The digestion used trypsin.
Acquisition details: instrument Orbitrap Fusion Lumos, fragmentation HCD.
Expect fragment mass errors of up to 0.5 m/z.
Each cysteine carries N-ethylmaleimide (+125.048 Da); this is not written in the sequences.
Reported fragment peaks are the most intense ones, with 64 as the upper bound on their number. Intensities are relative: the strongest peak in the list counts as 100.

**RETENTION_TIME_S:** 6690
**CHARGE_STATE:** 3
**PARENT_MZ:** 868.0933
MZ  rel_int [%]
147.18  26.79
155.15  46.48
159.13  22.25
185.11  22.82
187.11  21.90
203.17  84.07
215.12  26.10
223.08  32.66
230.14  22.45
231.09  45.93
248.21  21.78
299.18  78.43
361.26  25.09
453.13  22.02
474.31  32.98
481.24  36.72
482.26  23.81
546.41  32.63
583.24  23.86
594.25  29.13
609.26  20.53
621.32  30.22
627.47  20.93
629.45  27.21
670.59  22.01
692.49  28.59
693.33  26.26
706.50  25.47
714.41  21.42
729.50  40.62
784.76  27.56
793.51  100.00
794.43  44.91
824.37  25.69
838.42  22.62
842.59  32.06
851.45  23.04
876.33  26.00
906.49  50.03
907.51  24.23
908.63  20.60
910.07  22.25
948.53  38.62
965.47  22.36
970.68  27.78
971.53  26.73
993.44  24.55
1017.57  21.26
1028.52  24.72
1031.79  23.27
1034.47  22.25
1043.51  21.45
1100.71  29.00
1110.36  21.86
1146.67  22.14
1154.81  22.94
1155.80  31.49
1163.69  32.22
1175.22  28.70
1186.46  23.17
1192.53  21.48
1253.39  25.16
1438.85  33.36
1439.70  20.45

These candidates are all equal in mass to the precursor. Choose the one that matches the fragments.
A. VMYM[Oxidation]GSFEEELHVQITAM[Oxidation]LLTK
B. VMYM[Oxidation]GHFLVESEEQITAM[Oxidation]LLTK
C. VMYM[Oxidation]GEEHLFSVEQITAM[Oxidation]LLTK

The peptide is VMYM[Oxidation]GEEHLFSVEQITAM[Oxidation]LLTK (C).

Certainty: 0.98
Ions assigned: 147.18 [y(1)], 203.17 [a(2)], 230.14 [y(2)-H2O], 231.09 [b(2)], 248.21 [y(2)], 361.26 [y(3)], 474.31 [y(4)], 583.24 [y(15)+++], 621.32 [y(5)], 627.47 [b(10)++], 692.49 [y(6)], 784.76 [b(13)++], 793.51 [y(7)], 794.43 [y(7) M+1], 906.49 [y(8)], 907.51 [y(8) M+1], 993.44 [b(8)], 1017.57 [y(9)-NH3], 1031.79 [y(18)++], 1034.47 [y(9)], 1146.67 [y(10)-NH3], 1163.69 [y(10)], 1186.46 [y(20)++], 1253.39 [b(10)]